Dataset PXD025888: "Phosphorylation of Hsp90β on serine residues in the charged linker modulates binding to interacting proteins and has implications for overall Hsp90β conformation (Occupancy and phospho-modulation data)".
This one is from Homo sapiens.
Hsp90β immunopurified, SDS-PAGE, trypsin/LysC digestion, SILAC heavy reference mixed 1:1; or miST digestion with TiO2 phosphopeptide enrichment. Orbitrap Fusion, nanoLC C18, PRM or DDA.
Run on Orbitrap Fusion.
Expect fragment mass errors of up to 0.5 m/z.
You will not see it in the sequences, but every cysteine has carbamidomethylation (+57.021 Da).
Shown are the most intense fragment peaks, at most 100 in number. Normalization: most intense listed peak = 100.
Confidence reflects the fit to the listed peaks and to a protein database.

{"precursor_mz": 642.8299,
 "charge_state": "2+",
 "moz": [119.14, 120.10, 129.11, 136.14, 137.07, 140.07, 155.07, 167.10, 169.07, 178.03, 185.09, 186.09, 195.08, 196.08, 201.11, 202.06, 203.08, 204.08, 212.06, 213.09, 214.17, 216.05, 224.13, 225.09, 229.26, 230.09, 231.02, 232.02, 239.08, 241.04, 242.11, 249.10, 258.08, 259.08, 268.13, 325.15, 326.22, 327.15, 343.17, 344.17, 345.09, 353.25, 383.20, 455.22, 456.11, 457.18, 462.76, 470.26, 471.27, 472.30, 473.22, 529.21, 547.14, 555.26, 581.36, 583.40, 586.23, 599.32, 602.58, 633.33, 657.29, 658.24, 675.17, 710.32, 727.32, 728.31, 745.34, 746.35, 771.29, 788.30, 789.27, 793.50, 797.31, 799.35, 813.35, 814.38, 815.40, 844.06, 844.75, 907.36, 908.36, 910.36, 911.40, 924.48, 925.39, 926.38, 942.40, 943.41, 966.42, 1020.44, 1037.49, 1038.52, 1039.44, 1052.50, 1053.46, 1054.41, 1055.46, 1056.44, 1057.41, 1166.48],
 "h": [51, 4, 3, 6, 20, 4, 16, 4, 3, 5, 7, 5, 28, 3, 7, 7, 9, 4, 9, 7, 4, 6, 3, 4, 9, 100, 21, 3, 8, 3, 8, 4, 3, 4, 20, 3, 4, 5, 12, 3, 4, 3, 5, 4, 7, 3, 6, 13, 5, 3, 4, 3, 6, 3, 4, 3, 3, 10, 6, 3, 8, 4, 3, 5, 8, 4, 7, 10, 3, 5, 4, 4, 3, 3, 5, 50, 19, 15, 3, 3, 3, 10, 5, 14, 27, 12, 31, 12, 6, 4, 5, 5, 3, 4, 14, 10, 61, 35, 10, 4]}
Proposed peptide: TQIQSQESDLK[Label:13C(6)15N(2)] (99%)
Modified residues: a heavy SILAC label on K11; Chemical formula: C46[13C]6H89N13[15N]2O22; Explained intensity: 53%; From protein: Epidermal growth factor receptor substrate 15-like 1 (EPS15L1, Q9UBC2); Residues: 482-492; Observed mass: 1283.645 Da
Assigned peaks: y(1) at 155.07; y(2) at 268.13; y(3) at 383.20; y(4) at 470.26; y(5) at 599.32; y(6) at 727.32; y(7) at 814.38; y(8) at 942.40; y(9) at 1055.46; b(2) at 230.09; b(3) at 343.17; b(4) at 471.27; b(7) at 815.40; y(1)-H2O at 137.07; y(5)-H2O at 581.36; y(6)-NH3 at 710.32; y(8)-H2O at 924.48; y(8)-NH3 at 925.39; y(9)-H2O at 1037.49; y(9)-NH3 at 1038.52; b(2)-H2O at 212.06; b(3)-H2O at 325.15; b(3)-NH3 at 326.22; a(2) at 202.06; y(6) M+1 at 728.31; y(8)-NH3 M+1 at 926.38; y(8) M+1 at 943.41; y(9)-NH3 M+1 at 1039.44; y(9) M+1 at 1056.44